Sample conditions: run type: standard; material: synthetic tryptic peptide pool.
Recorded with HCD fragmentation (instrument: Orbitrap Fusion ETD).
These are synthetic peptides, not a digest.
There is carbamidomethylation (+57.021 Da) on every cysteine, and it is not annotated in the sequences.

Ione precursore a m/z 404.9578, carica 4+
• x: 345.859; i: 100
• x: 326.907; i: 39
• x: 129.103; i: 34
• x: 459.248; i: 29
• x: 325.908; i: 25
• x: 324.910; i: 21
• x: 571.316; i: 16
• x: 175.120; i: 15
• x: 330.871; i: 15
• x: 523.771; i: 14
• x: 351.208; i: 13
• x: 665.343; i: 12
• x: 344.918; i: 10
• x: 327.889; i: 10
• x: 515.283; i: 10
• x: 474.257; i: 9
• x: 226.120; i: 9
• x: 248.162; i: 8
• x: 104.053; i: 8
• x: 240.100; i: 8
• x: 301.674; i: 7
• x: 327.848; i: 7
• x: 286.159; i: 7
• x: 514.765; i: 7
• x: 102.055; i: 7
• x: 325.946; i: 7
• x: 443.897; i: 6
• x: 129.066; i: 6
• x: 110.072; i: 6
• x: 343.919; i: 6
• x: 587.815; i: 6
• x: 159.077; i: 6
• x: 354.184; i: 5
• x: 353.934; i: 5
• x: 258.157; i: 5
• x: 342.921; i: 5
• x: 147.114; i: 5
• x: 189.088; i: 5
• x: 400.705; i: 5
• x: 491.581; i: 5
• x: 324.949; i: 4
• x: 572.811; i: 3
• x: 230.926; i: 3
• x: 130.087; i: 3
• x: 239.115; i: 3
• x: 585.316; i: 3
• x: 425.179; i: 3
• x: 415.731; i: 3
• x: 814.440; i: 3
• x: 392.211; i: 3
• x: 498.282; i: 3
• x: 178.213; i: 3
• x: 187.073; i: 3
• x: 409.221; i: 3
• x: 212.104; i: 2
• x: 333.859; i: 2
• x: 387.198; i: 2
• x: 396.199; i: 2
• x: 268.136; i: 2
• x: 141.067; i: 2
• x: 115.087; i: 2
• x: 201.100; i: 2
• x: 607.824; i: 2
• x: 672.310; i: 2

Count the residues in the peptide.
14 amino acid residues.

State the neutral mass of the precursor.
It comes to 1615.802 Da, via (m/z − 1.00728) × 4.

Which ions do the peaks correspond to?
175.120	y1
258.157	y4^2
301.674	y5^2
351.208	y6^2
415.731	y7^2
459.248	y8^2
523.771	y9^2
587.815	y10^2
392.211	y10^3
498.282	y4-17
585.316	y5-17
514.765	y9-18^2
239.115	b2-18
240.100	b2-17
425.179	b4-18
400.705	parent-17^4
102.055	imm E

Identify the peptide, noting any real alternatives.
QQADKESEVSPSRR
Certainty: 99%